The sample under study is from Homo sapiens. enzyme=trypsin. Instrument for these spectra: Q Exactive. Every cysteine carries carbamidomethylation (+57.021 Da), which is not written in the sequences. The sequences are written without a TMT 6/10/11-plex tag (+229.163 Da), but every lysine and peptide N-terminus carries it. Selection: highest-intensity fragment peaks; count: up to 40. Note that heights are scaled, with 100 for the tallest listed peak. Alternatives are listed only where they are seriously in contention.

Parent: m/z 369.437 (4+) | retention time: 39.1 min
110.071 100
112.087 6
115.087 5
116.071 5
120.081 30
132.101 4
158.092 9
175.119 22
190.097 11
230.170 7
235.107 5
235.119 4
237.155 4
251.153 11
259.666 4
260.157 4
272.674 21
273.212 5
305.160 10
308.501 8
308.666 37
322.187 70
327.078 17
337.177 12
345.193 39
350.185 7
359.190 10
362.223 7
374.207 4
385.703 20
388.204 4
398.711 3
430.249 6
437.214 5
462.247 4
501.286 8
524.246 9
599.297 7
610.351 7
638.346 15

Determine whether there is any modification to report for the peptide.
Modifications to report: none.

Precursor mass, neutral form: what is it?
The expression (m/z − 1.00728) × 4 evaluates to 1473.719 Da.

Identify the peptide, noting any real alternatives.
DRDTPHSDFR
Estimated probability: 0.99
Next best: none close

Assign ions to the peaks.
{"imm H": 110.071, "imm R-NH3": 112.087, "imm F": 120.081, "y1-NH3": 158.092, "y1": 175.119, "tag ion": 230.170, "int PH": 235.119, "b2++": 251.153, "y2-NH3": 305.160, "b3++": 308.666, "y2": 322.187, "b1": 345.193, "b4-H2O++": 350.185, "b4++": 359.190, "b5-H2O++": 398.711, "y3": 437.214, "y4": 524.246, "b3-NH3": 599.297}

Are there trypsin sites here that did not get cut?
1 (after R2).

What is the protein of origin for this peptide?
RNA-binding protein 6 (RBM6, P78332), residues 249 to 258.

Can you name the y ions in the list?
y1, y2, y3 and y4.

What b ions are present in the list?
b1, b2, b3 and b4.